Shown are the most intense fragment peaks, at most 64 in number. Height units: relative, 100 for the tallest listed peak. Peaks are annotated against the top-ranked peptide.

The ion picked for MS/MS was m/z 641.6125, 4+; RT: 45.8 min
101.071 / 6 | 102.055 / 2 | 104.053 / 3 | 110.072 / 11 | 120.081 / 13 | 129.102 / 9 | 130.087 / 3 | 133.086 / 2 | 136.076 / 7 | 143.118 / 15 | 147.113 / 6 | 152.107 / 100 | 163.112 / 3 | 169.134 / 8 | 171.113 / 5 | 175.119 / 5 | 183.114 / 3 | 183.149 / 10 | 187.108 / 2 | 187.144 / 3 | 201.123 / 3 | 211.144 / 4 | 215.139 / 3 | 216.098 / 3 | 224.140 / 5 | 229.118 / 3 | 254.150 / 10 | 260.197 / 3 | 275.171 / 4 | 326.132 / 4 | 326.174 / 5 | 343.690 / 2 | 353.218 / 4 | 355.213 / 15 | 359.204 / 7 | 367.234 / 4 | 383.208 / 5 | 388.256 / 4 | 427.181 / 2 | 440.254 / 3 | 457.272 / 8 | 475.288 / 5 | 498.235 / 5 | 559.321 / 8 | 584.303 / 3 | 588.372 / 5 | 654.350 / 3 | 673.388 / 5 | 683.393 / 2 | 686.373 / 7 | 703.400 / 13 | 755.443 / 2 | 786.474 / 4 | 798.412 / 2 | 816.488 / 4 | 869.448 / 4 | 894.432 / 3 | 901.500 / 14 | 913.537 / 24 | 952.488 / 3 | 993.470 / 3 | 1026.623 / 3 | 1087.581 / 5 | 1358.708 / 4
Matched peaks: 101.071 -> imm(Q) | 110.072 -> imm(H) | 129.102 -> y1-H2O | 130.087 -> y1-NH3 | 136.076 -> imm(Y) | 143.118 -> a2 | 147.113 -> y1 | 171.113 -> b2 | 260.197 -> y2 | 326.174 -> int PID | 343.690 -> y6-NH3++ | 353.218 -> int VGK[Crotonyl] | 367.234 -> int GK[Crotonyl]L | 388.256 -> y3 | 440.254 -> int SVGK[Crotonyl] | 457.272 -> y8++ | 475.288 -> y4 | 588.372 -> y5 | 654.350 -> int PIDLSQ | 683.393 -> b6 | 686.373 -> y6-NH3 | 703.400 -> y6 | 798.412 -> b7 | 816.488 -> y7 | 869.448 -> b8 | 913.537 -> y8 | 952.488 -> b9-H2O | 1026.623 -> y9
Rank 1: GIIYHVDATQSVGK[Crotonyl]LPIDLSQLK - fairly confident
Modifications: crotonylation on K14 | Formula: C117H191N29O35 | Monoisotopic mass: 2562.4057 Da | Mass error: +5.9 ppm | Share of listed intensity explained: 38% | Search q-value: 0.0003 | Source protein: Cysteine desulfurase IscS (iscS, P0A6B9) | Species: Escherichia coli | Precursor neutral mass: 2562.421 Da

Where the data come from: Material from Escherichia coli was analysed. Recorded for this sample: material: whole-cell protein; genotype: wild type; extract: crotonyl-lysine peptide enrichment. Digestion enzyme: trypsin. Spectra were recorded on Q Exactive using HCD fragmentation.